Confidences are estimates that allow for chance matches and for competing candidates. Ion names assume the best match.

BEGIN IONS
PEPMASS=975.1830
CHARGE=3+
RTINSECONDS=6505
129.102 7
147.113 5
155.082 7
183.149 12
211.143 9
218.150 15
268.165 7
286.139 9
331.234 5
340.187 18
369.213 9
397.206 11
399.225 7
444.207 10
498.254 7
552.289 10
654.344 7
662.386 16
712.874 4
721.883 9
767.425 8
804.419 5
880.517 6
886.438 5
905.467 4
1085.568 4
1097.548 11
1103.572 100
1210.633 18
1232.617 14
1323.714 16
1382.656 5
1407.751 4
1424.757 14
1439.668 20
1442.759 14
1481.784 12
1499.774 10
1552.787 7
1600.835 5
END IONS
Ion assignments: y1-H2O at 129.102 | y1 at 147.113 | int(GP) at 155.082 | int(PI-CO) at 183.149 | int(PI) at 211.143 | y2 at 218.150 | int(GPL) at 268.165 | y3 at 331.234 | int(PLE) at 340.187 | int(LTGP) at 369.213 | int(GPLE) at 397.206 | b4 at 444.207 | y10++ at 552.289 | b6 at 654.344 | y6 at 662.386 | y13++ at 721.883 | y8 at 905.467 | y10-H2O at 1085.568 | b10 at 1097.548 | y10 at 1103.572 | b11 at 1210.633 | y11 at 1232.617 | b12 at 1323.714 | b13 at 1424.757 | y13 at 1442.759 | b14 at 1481.784 | y14 at 1499.774 | y15 at 1600.835
First choice: LSDQPIKEDALLTGPLEPTNEPYAIAK (0.99)
Modifications: none; Bond coverage: 14 of 26; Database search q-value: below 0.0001; Order not shown by the fragments: L1-Q4, P5-I6, K7-A10, P15-L16, P18-T19, N20-E21, P22-A24

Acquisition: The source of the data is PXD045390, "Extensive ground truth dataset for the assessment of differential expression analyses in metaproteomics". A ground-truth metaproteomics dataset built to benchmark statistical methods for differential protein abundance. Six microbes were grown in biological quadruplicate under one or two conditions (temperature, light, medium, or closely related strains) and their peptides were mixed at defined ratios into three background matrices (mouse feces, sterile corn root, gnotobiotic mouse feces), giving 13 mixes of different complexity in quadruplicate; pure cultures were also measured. Protease: trypsin. Instrument used: Orbitrap Exploris 480. Fragmentation used: HCD.